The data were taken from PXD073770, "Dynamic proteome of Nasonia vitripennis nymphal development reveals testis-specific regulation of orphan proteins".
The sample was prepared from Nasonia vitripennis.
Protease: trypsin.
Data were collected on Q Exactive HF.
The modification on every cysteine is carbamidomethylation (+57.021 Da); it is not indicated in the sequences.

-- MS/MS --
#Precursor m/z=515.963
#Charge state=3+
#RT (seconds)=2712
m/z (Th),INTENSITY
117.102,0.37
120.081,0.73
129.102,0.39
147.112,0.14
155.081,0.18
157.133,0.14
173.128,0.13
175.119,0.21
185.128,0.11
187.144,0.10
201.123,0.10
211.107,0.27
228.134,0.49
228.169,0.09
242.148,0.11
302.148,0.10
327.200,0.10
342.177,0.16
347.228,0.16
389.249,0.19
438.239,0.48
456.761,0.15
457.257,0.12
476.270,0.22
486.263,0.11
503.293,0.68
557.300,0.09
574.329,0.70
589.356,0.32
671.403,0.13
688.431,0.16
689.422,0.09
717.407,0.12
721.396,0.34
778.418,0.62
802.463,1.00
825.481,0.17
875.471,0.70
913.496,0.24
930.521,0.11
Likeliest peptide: VKIQTTPGFANTLR
Assignment confidence: very high, 98%
Lower-ranked matches: none
Modifications: none; Theoretical neutral mass: 1544.8675 Da; Share of listed intensity explained: 53%; Backbone bonds with an ion: 8 of 13; Protein match: Phosphate carrier protein, mitochondrial (A0A7M7GD93); Protein positions: 163-176; Taxon: Nasonia vitripennis; Stretches of unproven order: V1-K2, I3-T6, T12-L13
Explained peaks: {"immonium F": 120.081, "internal-PG": 155.081, "y(1)": 175.119, "b(2)": 228.169, "internal-IQ": 242.148, "internal-PGF": 302.148, "b(6)-H2O²⁺": 327.200, "y(3)": 389.249, "y(8)²⁺": 438.239, "y(4)-NH3": 486.263, "y(4)": 503.293, "y(5)-NH3": 557.300, "y(5)": 574.329, "b(6)": 671.403, "y(6)": 721.396, "y(7)": 778.418, "b(8)": 825.481, "y(8)": 875.471}